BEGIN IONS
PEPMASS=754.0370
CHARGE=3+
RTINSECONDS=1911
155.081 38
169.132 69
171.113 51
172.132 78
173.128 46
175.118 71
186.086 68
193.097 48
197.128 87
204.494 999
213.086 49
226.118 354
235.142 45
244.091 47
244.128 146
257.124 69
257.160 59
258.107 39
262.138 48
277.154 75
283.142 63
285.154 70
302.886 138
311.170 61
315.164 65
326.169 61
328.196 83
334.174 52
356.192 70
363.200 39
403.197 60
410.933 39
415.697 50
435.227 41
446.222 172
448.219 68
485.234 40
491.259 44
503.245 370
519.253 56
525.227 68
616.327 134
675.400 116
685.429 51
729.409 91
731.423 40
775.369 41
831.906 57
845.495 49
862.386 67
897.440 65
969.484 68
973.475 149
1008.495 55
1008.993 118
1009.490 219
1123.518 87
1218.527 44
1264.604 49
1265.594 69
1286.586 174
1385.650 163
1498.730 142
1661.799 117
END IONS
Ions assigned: 503.245 y5+, 226.118 b3-H2O+, 1009.490 y19++ isotope, 1286.586 y11+, 446.222 y4+, 1385.650 y12+, 973.475 y18++, 244.128 b3+, 1498.730 y13+, 616.327 y6+, 1008.993 y19++, 1661.799 y14+, 729.409 y7+, 1123.518 y10+, 285.154 int VAGG, 257.124 int AGGA, 186.086 int AGG, 315.164 b4+, 1008.495 y9+, 334.174 int AVY, 262.138 y2+, 485.234 y5-H2O+
Putative peptide: GSVAGGAVYLVYDQELLGPSDK with a sodium ion in place of a proton (+21.982 Da); the site is not settled [0.90]
Measured neutral mass: 2259.089 Da

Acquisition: Sample: Mus musculus. Recorded for this sample: treatment: anti-DBT antibody pull-down. For digestion, trypsin was used. Measured on Q Exactive (HCD).